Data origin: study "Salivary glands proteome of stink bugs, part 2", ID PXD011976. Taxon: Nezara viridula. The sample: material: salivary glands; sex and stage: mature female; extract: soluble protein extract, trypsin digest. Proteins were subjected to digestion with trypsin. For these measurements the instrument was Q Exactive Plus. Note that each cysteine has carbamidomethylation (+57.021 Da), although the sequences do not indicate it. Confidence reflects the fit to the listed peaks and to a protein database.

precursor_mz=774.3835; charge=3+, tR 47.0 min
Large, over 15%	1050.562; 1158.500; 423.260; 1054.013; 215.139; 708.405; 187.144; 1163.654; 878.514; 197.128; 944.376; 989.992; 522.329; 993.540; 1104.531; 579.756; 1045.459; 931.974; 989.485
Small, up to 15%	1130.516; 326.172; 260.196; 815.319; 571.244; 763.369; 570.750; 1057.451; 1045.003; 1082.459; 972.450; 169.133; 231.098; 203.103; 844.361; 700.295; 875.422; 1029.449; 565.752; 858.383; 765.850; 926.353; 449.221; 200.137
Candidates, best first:
1. LTEN(deam)GRDANGEIGDGLWVYIK (0.95)
Formula: C102H157N27O35; Calculated mass: 2320.1335 Da; Mass error: -2.1 ppm; Cleavages seen: 12 of 20; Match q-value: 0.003; Protein match: Uncharacterized protein (NEZAVI_LOCUS6972, A0A9P0H7W1); Position in protein: 143-163; Species: Nezara viridula; Residues whose order the peaks leave open: G5-E11, G15-L16, I20-K21
Annotation: y9 at 1050.562; b11 at 1158.500; y3 at 423.260; y19 2+ at 1054.013; b2 at 215.139; y5 at 708.405; a2 at 187.144; y10 at 1163.654; y7 at 878.514; b2-H2O at 197.128; y18 2+ iso1 at 989.992; y4 at 522.329; y8 at 993.540; y20 2+ at 1104.531; b11 2+ at 579.756; y17 2+ at 931.974; y18 2+ at 989.485; b3-H2O at 326.172; y2 at 260.196; b11-NH3 2+ at 571.244; b11-H2O 2+ at 570.750; y19-H2O 2+ at 1045.003; internal TE at 231.098; internal TE-CO at 203.103; internal WVY at 449.221